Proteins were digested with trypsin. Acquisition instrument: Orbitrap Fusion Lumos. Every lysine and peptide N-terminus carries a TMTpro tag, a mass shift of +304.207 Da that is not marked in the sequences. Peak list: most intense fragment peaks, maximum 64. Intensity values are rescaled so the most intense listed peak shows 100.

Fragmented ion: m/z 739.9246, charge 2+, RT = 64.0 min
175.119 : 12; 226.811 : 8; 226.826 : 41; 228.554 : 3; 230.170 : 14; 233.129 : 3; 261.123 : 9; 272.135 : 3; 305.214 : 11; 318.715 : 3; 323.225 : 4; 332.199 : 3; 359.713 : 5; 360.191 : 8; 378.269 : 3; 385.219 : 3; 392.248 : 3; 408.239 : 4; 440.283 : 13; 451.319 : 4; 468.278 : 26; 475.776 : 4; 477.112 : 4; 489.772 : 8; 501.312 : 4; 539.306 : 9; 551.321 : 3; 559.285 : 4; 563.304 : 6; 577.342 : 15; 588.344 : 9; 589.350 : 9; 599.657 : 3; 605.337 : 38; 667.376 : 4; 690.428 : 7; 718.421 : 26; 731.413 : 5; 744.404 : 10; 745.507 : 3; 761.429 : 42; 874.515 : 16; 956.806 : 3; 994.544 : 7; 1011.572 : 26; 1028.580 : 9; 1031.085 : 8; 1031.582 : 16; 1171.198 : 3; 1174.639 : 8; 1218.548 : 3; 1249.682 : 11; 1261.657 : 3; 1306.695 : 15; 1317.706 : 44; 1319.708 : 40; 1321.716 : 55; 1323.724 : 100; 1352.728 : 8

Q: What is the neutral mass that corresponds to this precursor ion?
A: Result 1477.835 Da; calc: (m/z − 1.00728) × 2.

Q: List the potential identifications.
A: YHLPYVLNR
Assignment confidence: secure, 99%
Lower-ranked matches: nothing close

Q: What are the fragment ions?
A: 761.429 [y6]; 605.337 [b2]; 1011.572 [y8]; 718.421 [b3]; 468.278 [b1]; 874.515 [y7]; 577.342 [a2]; 440.283 [a1]; 175.119 [y1]; 305.214 [cleaved tag]; 744.404 [y6-NH3]; 539.306 [b6^2]; 360.191 [PYV internal]; 489.772 [b5^2]; 994.544 [y8-NH3]; 690.428 [a3]; 731.413 [p-NH3^2]; 408.239 [b4^2]; 501.312 [y4]; 272.135 [y2-NH3]; 385.219 [y3-NH3]